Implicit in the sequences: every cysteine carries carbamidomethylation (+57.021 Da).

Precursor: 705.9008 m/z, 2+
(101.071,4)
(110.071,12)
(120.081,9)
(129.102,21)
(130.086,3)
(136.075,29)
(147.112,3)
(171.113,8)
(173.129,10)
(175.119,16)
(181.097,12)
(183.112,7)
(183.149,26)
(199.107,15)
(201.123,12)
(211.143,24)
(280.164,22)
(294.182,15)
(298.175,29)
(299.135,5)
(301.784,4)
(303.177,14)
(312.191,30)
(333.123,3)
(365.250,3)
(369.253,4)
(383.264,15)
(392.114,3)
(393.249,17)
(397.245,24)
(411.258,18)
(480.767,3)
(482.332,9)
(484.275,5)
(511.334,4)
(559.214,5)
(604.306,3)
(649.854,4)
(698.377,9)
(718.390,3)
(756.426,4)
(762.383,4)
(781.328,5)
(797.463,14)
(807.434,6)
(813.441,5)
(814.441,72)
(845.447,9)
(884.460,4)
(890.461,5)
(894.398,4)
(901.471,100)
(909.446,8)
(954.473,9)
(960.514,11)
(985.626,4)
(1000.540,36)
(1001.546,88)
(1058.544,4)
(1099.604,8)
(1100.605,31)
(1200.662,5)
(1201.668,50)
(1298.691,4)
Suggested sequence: LPTVVSPITAEQR, confident, 99%
Chemical formula: C62H107N17O20
Backbone bonds with an ion: 8 of 12
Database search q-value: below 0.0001
Protein: U3 small nucleolar RNA-associated protein 15 C-terminal domain-containing protein (SMACR_05505, A0A8S8ZTT8)
Residues: 13-25
Explained peaks:
| m/z | ion |
|---|---|
| 901.471 | y8 |
| 814.441 | y7 |
| 1000.540 | y9 |
| 312.191 | b3 |
| 298.175 | int PTV |
| 183.149 | a2 |
| 211.143 | b2 |
| 397.245 | int PTVV |
| 280.164 | int PTV-18 |
| 411.258 | b4 |
| 393.249 | b4-18 |
| 175.119 | y1 |
| 383.264 | a4 |
| 199.107 | int PT |
| 294.182 | b3-18 |
| 303.177 | y2 |
| 201.123 | int TV |
| 181.097 | int PT-18 |
| 173.129 | int TV-28 |
| 171.113 | int PT-28 |
| 1099.604 | y10 |
| 183.112 | int TV-18 |
| 1200.662 | y11 |
| 484.275 | int PTVVS |
| 101.071 | immonium Q |
| 604.306 | y5 |
Another precursor seems to contribute: RGASVIVNYVSSAGPANEVVK, 3+, precursor 706.38. Ions: y1 147.112, y7 756.426, b8 797.463, y8 813.441, y11 1058.544

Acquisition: Sample species: Sordaria macrospora. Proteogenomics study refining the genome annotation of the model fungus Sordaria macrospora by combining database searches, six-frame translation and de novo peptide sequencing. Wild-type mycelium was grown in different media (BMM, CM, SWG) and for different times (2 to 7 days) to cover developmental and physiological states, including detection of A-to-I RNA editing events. Sample details: strain: R19027 (wild type); genotype: wild type; genome: PRJNA391581; material: mycelium; time: 7 days; medium: BMM liquid medium; method: trypsin digestion, pH 8. Peptides were produced with trypsin as the protease.